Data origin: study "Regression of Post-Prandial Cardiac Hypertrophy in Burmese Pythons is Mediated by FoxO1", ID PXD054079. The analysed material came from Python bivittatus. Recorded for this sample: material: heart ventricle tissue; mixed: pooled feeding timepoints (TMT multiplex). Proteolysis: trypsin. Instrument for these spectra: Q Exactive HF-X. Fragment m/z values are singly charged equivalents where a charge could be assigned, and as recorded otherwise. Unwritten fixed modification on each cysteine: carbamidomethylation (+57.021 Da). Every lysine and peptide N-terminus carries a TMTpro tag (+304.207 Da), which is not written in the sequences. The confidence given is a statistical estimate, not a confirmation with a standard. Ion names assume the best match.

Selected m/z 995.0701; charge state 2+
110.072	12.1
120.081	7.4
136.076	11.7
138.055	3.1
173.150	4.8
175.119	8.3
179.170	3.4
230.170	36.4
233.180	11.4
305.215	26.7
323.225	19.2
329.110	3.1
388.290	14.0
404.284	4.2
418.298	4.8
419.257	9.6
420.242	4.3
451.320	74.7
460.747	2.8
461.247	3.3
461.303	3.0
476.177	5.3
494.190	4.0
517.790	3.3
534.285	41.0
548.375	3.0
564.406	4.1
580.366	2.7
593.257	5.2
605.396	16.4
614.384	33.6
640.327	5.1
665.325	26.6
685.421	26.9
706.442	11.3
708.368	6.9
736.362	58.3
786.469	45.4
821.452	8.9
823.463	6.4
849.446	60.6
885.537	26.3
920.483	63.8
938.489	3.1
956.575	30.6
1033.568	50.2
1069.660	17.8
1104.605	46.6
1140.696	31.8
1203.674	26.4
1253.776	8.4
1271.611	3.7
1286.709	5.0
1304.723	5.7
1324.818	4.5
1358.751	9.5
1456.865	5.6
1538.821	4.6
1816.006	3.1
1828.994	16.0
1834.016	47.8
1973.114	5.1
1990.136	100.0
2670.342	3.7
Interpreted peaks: 451.320 y1, 920.483 b6, 849.446 b5, 736.362 b4, 1033.568 b7, 1104.605 b8, 786.469 y4, 534.285 b2, 614.384 y2, 1140.696 y8, 956.575 y6, 685.421 y3, 305.215 intact tag, 665.325 b3, 1203.674 b9, 885.537 y5, 1069.660 y7, 136.076 Imm-Y, 419.257 b1, 821.452 a5, 1253.776 y9, 708.368 a4, 1304.723 b10, 1286.709 b10-H2O, 1538.821 b12, 1324.818 y10
Rank 1: NDMAIALAVTAYK (confident)
Mods: only the fixed ones
Theoretical neutral mass: 1988.1262 Da
Precursor mass error: -0.3 ppm
Intensity explained: 65%
Cleavages seen: 12 of 12
Protein's organism: Python bivittatus
Stretches of unproven order: none